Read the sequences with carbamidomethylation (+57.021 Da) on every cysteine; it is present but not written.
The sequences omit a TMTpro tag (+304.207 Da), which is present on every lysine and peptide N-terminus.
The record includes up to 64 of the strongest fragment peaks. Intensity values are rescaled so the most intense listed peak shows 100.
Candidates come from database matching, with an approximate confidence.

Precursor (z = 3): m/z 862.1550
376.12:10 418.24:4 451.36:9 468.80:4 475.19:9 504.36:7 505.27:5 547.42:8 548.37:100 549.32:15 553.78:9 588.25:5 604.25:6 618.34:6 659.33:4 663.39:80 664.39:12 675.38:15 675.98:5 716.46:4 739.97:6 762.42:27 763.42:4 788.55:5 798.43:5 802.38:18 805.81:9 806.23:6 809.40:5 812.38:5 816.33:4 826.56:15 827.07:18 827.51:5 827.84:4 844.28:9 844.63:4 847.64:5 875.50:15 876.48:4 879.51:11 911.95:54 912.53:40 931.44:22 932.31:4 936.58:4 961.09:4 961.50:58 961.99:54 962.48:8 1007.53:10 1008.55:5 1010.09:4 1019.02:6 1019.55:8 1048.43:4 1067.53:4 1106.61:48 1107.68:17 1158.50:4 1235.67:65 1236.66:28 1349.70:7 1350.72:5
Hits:
- LAGLGYGAVEPYDVLVDPK (99%)
Mods: only the fixed ones | Calculated monoisotopic mass: 2583.4445 Da | Precursor mass error: -0.5 ppm | Bonds covered: 14 of 18 | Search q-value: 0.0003 | Neutral mass: 2583.443 Da | Order not shown by the fragments: A2-L4, P11-D13
Fragment assignments: 418.24 (b1) | 451.36 (y1) | 548.37 (y2) | 549.32 (y2 isotope) | 553.78 (b9^2) | 618.34 (b10^2) | 659.33 (b4) | 663.39 (y3) | 664.39 (y3 isotope) | 675.38 (y9^2) | 716.46 (b5) | 762.42 (y4) | 763.42 (y4 isotope) | 805.81 (b13^2) | 875.50 (y5) | 876.48 (y5 isotope) | 879.51 (b6) | 911.95 (b15^2) | 936.58 (b7) | 961.50 (b16^2) | 1007.53 (b8) | 1008.55 (b8 isotope) | 1010.09 (b17-H2O^2) | 1019.02 (b17^2) | 1067.53 (b18^2) | 1106.61 (b9) | 1107.68 (b9 isotope) | 1235.67 (b10) | 1236.66 (b10 isotope) | 1349.70 (y9) | 1350.72 (y9 isotope)

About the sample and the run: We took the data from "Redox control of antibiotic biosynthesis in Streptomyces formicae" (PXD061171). Sample from Streptomyces formicae. Experimental condition: material: whole-cell biomass; medium: SFM agar; time: 5 days growth. Protease: trypsin. Setup: Orbitrap Eclipse, CID. Low-resolution MS/MS; allow 0.5 m/z on fragment masses.